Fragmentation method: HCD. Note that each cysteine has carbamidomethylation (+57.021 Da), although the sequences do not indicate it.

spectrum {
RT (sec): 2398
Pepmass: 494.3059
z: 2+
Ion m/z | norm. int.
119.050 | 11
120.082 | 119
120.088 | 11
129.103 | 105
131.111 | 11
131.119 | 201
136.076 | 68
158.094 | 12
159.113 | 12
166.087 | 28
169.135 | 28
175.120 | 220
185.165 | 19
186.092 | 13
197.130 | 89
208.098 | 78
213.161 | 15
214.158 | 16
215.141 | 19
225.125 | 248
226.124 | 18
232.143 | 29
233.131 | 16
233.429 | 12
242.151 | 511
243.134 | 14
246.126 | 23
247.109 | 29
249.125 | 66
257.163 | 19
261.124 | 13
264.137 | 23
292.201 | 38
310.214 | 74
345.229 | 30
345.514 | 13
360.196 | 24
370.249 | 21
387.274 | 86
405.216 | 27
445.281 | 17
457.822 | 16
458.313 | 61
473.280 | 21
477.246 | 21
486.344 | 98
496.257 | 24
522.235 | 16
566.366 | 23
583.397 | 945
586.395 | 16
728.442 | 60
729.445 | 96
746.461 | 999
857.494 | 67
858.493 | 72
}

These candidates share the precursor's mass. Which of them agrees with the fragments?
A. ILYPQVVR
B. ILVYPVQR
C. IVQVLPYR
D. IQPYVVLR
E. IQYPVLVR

Chosen: E (IQYPVLVR).

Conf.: firm, 99%
Fragment ions: 136.076 (imm(Y)), 158.094 (y(1)-NH3), 169.135 (int(PV-CO)), 175.120 (y(1)), 185.165 (int(VL-CO)), 197.130 (int(PV)), 213.161 (int(VL)), 214.158 (a(2)), 225.125 (b(2)-NH3), 233.131 (int(YP-CO)), 242.151 (b(2)), 257.163 (y(2)-NH3), 261.124 (int(YP)), 292.201 (y(5)++), 310.214 (int(PVL)), 360.196 (int(YPV)), 370.249 (y(3)-NH3), 387.274 (y(3)), 405.216 (b(3)), 473.280 (int(YPVL)), 486.344 (y(4)), 566.366 (y(5)-NH3), 583.397 (y(5)), 746.461 (y(6)), 857.494 (y(7)-NH3), 858.493 (y(7)-NH3 isotope)